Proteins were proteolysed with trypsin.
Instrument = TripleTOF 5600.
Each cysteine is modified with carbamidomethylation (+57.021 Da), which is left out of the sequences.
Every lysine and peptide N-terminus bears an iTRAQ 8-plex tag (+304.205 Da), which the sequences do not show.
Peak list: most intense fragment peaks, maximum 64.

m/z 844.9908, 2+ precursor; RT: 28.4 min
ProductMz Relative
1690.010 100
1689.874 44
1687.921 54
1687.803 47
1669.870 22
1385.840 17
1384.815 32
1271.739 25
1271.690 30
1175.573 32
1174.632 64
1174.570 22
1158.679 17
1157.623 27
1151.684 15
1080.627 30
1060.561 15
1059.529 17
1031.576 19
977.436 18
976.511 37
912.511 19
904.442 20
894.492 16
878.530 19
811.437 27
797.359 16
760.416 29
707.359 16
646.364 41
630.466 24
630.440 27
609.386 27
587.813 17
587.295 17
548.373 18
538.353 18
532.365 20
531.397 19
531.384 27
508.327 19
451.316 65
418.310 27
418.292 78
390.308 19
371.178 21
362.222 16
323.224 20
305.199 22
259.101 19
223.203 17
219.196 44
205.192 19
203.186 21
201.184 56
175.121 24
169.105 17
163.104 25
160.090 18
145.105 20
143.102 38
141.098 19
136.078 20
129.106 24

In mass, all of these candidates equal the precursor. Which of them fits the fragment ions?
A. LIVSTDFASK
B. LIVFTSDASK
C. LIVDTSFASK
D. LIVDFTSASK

Answer: B
Matched b and y ion counts: 9 for A, 11 for B, 9 for C and 9 for D.

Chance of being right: 0.90
Next best: LLVFTSDASK 0.05
Explained peaks (best match): 418.292 -> b(1); 451.316 -> y(1); 1080.627 -> b(7); 630.440 -> b(3); 531.384 -> b(2); 609.386 -> y(3); 811.437 -> y(5); 1271.739 -> y(9); 912.511 -> y(6); 390.308 -> a(1); 538.353 -> y(2); 894.492 -> y(6)-H2O; 1151.684 -> b(8)